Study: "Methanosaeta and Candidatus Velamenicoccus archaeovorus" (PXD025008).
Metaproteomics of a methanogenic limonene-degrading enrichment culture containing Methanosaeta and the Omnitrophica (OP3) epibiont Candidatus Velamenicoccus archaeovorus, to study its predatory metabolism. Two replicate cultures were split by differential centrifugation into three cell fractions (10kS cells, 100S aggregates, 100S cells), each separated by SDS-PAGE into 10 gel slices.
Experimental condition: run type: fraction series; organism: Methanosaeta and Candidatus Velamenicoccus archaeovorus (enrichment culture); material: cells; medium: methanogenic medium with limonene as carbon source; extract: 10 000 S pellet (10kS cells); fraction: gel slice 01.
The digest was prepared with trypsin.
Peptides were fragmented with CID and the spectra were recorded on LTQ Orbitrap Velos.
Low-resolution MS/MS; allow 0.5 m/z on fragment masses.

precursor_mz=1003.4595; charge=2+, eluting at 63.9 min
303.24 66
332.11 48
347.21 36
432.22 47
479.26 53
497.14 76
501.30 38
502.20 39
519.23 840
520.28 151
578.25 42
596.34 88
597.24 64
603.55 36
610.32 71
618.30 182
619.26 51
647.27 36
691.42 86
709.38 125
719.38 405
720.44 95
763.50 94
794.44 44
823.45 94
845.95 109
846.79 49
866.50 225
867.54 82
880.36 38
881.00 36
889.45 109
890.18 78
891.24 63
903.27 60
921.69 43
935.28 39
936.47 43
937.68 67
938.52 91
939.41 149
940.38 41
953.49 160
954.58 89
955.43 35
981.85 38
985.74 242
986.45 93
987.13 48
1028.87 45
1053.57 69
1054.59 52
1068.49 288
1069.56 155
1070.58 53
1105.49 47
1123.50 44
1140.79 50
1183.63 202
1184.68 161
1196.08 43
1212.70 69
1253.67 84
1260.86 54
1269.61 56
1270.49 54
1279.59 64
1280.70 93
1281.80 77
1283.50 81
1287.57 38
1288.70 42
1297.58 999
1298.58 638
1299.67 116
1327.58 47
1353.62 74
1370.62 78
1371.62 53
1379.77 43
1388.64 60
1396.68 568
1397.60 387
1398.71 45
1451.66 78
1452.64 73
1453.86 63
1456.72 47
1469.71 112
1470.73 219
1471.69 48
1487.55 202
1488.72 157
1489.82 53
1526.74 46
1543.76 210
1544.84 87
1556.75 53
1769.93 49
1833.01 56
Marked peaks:
303.24,y2
432.22,y3
501.30,y4-18
502.20,y4-17
519.23,y4
520.28,y4 M+1
610.32,b5
618.30,y5
619.26,y5 M+1
691.42,b6-18
709.38,b6
719.38,y6
720.44,y6 M+1
763.50,y13-18(2+)
823.45,b7
845.95,y14(2+)
866.50,y7
867.54,y7 M+1
889.45,y15(2+)
936.47,y8-17
938.52,b8
953.49,y8
954.58,y8 M+1
1053.57,b9
1054.59,b9 M+1
1068.49,y9
1069.56,y9 M+1
1123.50,b10-17
1183.63,y10
1184.68,y10 M+1
1269.61,b11-18
1279.59,y11-18
1287.57,b11
1297.58,y11
1298.58,y11 M+1
1370.62,b12-18
1388.64,b12
1396.68,y12
1397.60,y12 M+1
1469.71,b13-18
1470.73,b13-17
1471.69,b13-17 M+1
1487.55,b13
1488.72,b13 M+1
1526.74,y13-17
1543.76,y13
1544.84,y13 M+1
1556.75,b14-18
Best hit: IDSFFVNDDSFTVSEQR
Confidence: very high
Other contenders: none
Modified residues: none | Molecular formula: C88H128N22O32 | Share of listed intensity explained: 72% | Bond coverage: 14 of 16 | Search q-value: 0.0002